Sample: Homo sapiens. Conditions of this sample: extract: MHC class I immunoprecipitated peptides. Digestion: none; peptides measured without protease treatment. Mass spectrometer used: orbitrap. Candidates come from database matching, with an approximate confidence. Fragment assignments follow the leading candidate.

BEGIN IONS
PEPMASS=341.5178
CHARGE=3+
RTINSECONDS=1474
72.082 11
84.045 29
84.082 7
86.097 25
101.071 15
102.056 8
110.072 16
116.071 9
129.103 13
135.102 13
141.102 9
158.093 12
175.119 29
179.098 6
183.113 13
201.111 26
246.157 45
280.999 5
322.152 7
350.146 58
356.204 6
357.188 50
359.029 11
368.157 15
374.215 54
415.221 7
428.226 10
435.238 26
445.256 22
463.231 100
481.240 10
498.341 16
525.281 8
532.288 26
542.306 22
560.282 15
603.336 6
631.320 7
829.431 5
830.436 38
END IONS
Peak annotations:
175.119 y1 +R
246.157 y2 +A
374.215 y3 +Q
445.256 y4 +A
542.306 y5 +P
368.157 b3 +ETH
481.240 b4 +L
158.093 y1-NH3
356.204 y3-H2O
357.188 y3-NH3
179.098 y3-NH3^2
428.226 y4-NH3
525.281 y5-NH3
350.146 b3-H2O
463.231 b4-H2O
560.282 b5-H2O
631.320 b6-H2O
102.056 a1
84.045 immonium E-H2O
86.097 immonium L/I
101.071 immonium Q
110.072 immonium H
Call: ETHLPAQAR
Estimated probability: 99%
Mods: none
Chemical formula: C43H71N15O14
Precursor mass error: +1.1 ppm
Bonds covered: 6 of 8
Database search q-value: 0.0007
Protein match: Mitotic checkpoint serine/threonine-protein kinase BUB1 (BUB1, O43683)
Measured neutral mass: 1021.532 Da